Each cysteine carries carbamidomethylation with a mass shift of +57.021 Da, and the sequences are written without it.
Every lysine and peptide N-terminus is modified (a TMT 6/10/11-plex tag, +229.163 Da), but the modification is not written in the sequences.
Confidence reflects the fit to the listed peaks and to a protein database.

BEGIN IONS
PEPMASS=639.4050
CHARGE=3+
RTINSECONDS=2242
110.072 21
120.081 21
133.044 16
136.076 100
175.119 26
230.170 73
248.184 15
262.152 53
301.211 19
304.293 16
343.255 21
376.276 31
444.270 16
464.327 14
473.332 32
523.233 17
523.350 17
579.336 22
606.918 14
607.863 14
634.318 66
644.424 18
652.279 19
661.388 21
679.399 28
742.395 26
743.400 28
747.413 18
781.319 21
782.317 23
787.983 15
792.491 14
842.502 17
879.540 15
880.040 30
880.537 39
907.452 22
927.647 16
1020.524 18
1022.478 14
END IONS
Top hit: IISGQNFPKPK (90%)
PTMs: only the fixed ones | Calculated mass: 1915.1864 Da | Precursor mass error: +3.6 ppm | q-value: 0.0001
Marked peaks: 230.17: intact tag, 473.33: y2, 376.28: y1, 120.08: Imm-F, 343.26: b1, 842.50: b6, 927.65: y4, 464.33: y4^2
Likely co-fragmented peptide: VYSYYNLEESCTR (3+, m/z 638.31): 175.12: y1, 523.23: y4, 579.34: b3, 652.28: y5, 781.32: y6

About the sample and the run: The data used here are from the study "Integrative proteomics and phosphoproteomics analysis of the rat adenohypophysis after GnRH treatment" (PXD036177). The sample under study is from Rattus norvegicus. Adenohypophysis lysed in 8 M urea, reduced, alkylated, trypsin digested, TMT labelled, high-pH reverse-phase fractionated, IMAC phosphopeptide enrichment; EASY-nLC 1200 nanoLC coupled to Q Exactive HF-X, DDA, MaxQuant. Sample conditions: material: adenohypophysis; multiplexed conditions: negative control and GnRH (gonadorelin) treated. Cleaved with trypsin. Ion dissociation was performed by HCD.